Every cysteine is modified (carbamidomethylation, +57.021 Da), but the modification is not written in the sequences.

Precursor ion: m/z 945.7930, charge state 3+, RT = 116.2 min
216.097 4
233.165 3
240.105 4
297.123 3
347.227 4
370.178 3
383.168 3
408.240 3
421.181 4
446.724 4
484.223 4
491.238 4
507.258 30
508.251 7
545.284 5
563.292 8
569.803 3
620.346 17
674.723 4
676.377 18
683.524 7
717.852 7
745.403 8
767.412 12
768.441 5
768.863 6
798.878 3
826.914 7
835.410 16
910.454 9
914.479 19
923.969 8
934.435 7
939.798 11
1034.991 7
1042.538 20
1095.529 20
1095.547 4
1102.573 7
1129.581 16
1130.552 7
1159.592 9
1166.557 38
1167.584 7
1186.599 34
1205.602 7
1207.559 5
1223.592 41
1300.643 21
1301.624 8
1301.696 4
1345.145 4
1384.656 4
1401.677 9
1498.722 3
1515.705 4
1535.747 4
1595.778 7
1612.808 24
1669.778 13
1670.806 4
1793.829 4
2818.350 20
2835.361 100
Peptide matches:
1) HTGPGILSM[Oxidation]ANAGPNTNGSQFFICTVK (99%)
Modified residues: oxidation on M9; Mass error: +3.2 ppm; Share of listed intensity explained: 79%; Cleavages seen: 19 of 26; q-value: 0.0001; Order not fixed by the main ion series: H1-I6, S8-M9, T25-V26
Peak assignments:
| m/z | ion |
|---|---|
| 347.227 | y(3) |
| 507.258 | y(4) |
| 620.346 | y(5) |
| 767.412 | y(6) |
| 914.479 | y(7) |
| 1042.538 | y(8) |
| 1129.581 | y(9) |
| 1186.599 | y(10) |
| 1300.643 | y(11) |
| 1401.677 | y(12) |
| 1515.705 | y(13) |
| 1612.808 | y(14) |
| 1669.778 | y(15) |
| 835.410 | y(15)^2 |
| 563.292 | b(6) |
| 676.377 | b(7) |
| 910.454 | b(9) |
| 491.238 | b(10)^2 |
| 1095.529 | b(11) |
| 1166.557 | b(12) |
| 1223.592 | b(13) |
| 717.852 | b(15)^2 |
| 1535.747 | b(16) |
| 1793.829 | b(19) |
| 1034.991 | b(21)^2 |
| 1345.145 | b(26)^2 |
| 1384.656 | y(12)-NH3 |
| 1498.722 | y(13)-NH3 |
| 1595.778 | y(14)-NH3 |
| 545.284 | b(6)-H2O |
| 745.403 | b(8)-H2O |
| 446.724 | b(9)-H2O^2 |
| 1102.573 | b(12)-CH4SO |
| 1159.592 | b(13)-CH4SO |
| 939.798 | precursor-H2O^3 |
| 2835.361 | precursor |
| 216.097 | int. NT |

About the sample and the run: Biological source: Arabidopsis thaliana. Protein cleavage by trypsin. Spectrometer: TripleTOF 5600.